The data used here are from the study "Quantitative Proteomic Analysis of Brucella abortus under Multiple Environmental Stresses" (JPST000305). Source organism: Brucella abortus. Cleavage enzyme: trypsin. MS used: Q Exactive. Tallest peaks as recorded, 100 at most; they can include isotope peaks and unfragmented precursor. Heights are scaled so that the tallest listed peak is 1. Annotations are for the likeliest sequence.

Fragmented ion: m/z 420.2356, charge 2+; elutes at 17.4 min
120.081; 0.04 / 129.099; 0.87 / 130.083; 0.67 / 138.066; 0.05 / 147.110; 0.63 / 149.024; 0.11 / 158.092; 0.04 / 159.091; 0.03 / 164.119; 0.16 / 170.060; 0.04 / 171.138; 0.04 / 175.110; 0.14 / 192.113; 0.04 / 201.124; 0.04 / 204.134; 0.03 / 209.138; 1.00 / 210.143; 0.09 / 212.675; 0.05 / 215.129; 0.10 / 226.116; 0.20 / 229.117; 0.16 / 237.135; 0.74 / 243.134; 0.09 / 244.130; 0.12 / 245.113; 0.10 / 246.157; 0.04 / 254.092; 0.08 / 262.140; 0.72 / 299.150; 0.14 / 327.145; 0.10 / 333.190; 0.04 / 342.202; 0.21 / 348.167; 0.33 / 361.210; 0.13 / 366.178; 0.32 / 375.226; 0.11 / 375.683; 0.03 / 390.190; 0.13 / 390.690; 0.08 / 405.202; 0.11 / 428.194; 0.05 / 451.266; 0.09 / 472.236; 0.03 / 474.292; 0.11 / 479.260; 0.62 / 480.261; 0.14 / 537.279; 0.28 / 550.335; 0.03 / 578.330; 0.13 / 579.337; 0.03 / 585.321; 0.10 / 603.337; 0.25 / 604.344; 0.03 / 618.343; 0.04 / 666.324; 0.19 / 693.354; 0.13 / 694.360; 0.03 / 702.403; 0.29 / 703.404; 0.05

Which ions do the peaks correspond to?
147.110	y1
201.124	internal VE-CO
209.138	a2
210.143	a2 iso1
229.117	internal VE
237.135	b2
243.134	internal EL
244.130	y2-H2O
245.113	y2-NH3
262.140	y2
342.202	internal VEL
348.167	b3-H2O
361.210	y3
366.178	b3
451.266	a4
474.292	y4
479.260	b4
480.261	b4 iso1
550.335	a5
578.330	b5
579.337	b5 iso1
585.321	y5-H2O
603.337	y5
604.344	y5 iso1
693.354	b6
694.360	b6 iso1
702.403	y6
703.404	y6 iso1

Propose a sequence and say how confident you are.
HVELVDK
Conf.: secure, 99%

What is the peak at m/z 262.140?
For m/z 262.140, the assignment is y2: the last 2 residues (DK), charge 1+.

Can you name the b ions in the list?
b2, b3, b4, b5 and b6.

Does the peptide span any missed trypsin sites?
Missed sites: 0.